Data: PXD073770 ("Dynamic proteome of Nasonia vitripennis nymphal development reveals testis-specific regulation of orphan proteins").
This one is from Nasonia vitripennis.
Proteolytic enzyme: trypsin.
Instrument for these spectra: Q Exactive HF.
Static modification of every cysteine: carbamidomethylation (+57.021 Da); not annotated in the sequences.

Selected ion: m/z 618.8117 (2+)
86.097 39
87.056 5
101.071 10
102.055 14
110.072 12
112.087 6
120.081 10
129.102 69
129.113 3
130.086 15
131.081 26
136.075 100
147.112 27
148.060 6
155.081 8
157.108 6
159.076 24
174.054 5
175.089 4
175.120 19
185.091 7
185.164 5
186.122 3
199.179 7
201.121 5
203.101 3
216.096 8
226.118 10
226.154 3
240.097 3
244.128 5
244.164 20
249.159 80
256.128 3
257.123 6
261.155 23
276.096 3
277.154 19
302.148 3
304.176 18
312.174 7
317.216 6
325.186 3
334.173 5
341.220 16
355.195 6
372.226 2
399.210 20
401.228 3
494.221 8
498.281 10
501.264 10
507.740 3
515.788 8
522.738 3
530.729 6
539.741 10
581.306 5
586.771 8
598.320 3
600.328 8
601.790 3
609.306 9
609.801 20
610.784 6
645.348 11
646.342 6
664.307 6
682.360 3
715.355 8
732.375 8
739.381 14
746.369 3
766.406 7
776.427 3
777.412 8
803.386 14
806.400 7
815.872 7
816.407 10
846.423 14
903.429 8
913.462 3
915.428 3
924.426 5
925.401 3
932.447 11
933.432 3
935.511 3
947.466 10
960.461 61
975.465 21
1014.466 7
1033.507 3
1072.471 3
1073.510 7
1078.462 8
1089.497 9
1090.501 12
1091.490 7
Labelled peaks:
m/z 86.097: L/I immonium
m/z 101.071: Q immonium
m/z 102.055: E immonium
m/z 129.102: y1-H2O
m/z 130.086: y1-NH3
m/z 136.075: Y immonium
m/z 147.112: y1
m/z 226.154: y2-H2O
m/z 244.164: y2
m/z 249.159: a2
m/z 277.154: b2
m/z 334.173: b3
m/z 355.195: y3-NH3
m/z 372.226: y3
m/z 501.264: y4
m/z 600.328: y5
m/z 609.801: precursor-H2O++
m/z 715.355: y6
m/z 816.407: y7
m/z 903.429: y8
m/z 960.461: y9
m/z 1090.501: b10
Leading candidate: YLGSTDVEQPK (firm)
Modified residues: none
Chemical formula: C54H85N13O20
Monoisotopic mass: 1235.6034 Da
Matched intensity: 48%
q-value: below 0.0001
Taxon: Nasonia vitripennis
Stretches of unproven order: Y1-L2
Probable second peptide in the scan: RFPPFSNENK/2 at m/z 618.31, with y2 261.155, b2 304.176, b3 401.228, b4 498.281, b5 645.348, b6 732.375, b7 846.423, y8 932.447, b8 975.465